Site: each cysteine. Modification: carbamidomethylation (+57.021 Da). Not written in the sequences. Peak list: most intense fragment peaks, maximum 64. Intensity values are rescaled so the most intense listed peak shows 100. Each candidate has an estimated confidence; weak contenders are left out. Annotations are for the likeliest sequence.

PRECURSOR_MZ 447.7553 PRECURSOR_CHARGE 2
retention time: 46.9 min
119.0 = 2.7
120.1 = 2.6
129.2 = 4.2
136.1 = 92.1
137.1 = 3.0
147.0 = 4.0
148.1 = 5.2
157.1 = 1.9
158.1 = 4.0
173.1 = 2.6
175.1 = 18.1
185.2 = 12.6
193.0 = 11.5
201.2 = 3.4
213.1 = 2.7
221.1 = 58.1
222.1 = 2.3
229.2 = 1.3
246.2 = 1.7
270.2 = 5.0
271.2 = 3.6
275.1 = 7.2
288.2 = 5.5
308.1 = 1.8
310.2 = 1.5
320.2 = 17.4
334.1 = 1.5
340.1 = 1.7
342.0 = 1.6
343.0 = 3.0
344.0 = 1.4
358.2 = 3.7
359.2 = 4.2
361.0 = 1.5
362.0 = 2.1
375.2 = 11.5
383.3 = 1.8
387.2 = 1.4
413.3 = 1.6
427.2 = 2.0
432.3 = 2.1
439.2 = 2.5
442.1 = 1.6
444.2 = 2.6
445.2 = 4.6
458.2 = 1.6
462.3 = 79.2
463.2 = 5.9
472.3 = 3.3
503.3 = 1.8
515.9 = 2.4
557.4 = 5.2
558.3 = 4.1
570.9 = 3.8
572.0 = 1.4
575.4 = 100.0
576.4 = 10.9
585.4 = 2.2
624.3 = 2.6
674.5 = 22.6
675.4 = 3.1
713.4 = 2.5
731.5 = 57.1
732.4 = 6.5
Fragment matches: 158.1 y1-NH3, 175.1 y1, 193.0 a2, 221.1 b2, 270.2 y2-H2O, 288.2 y2, 320.2 b3, 358.2 y3-NH3, 375.2 y3, 444.2 y4-H2O, 445.2 y4-NH3, 462.3 y4, 463.2 y4 M+1, 557.4 y5-H2O, 575.4 y5, 576.4 y5 M+1, 674.5 y6, 675.4 y6 M+1, 713.4 y7-H2O, 731.5 y7, 732.4 y7 M+1
Putative IDs:
1. YGVISSLR (0.99)
Modified residues: none | Chemical formula: C40H67N11O12 | Monoisotopic mass: 893.4971 Da | Error: -1.1 ppm | Intensity explained: 67% | Cleavages seen: 7 of 7 | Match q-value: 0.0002 | Stretches of unproven order: none

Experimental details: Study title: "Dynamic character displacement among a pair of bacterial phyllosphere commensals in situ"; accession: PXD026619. The study covers Rhizobium sp. Leaf68 and Sphingomonas sp. Leaf257. Protein cleavage by trypsin. Instrument used: Orbitrap Fusion. Fragmentation used: HCD. Expect fragment mass errors of up to 0.5 m/z.